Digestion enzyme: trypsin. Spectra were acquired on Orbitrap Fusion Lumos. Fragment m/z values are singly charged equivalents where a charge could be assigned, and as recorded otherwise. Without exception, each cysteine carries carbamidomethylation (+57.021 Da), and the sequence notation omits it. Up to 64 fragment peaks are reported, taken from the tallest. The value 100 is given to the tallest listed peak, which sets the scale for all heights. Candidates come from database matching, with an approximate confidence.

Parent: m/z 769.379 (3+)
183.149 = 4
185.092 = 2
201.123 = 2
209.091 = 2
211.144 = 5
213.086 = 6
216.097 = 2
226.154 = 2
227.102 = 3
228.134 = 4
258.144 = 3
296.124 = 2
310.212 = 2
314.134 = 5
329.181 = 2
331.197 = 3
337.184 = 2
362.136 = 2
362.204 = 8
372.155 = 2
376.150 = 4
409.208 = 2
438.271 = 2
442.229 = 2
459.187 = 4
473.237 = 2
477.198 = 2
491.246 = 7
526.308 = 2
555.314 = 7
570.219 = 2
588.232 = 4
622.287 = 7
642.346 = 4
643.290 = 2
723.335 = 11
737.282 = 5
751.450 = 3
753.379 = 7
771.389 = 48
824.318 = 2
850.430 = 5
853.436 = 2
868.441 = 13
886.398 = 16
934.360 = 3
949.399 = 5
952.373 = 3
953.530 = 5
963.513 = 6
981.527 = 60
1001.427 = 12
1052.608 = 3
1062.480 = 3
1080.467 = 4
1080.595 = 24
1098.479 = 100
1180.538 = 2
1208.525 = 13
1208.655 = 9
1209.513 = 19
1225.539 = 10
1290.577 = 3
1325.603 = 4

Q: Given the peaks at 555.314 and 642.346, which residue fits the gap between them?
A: The match is serine (S): gap 87.032, residue mass 87.032.

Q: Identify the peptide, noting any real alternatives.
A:
* KPESISEPLVQPDYTMESQK (99%)

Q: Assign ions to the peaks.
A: 183.149 = PL-CO internal; 185.092 = PD-CO internal; 201.123 = SI internal; 209.091 = PE-H2O internal; 211.144 = PL internal; 213.086 = PD internal; 216.097 = SQ internal; 226.154 = b2; 227.102 = PE internal; 228.134 = VQ internal; 258.144 = y2-NH3; 296.124 = PES-H2O internal; 310.212 = PLV internal; 314.134 = PES internal; 337.184 = b3-H2O; 362.136 = TME internal; 362.204 = y3; 376.150 = PDY internal; 438.271 = PLVQ internal; 442.229 = b4; 473.237 = y4-H2O; 477.198 = PDYT internal; 491.246 = y4; 555.314 = b5; 622.287 = y5; 642.346 = b6; 643.290 = PESISE internal; 723.335 = y6; 737.282 = PDYTME internal; 753.379 = b7-H2O; 771.389 = b7; 850.430 = b8-H2O; 868.441 = b8; 886.398 = y7; 953.530 = a9; 963.513 = b9-H2O; 981.527 = b9; 1001.427 = y8; 1080.467 = y9-H2O; 1080.595 = b10; 1098.479 = y9; 1208.525 = y10-H2O; 1208.655 = b11; 1209.513 = y10-NH3; 1325.603 = y11

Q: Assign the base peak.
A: m/z 1098.479 is y9: the last 9 residues (PDYTMESQK), charge 1+.

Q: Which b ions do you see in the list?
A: b2, b4, b5, b6, b7, b8, b9, b10 and b11.

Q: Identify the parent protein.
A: Transcriptional regulatory protein UME1 (UME1, Q03010), residues 94 to 113.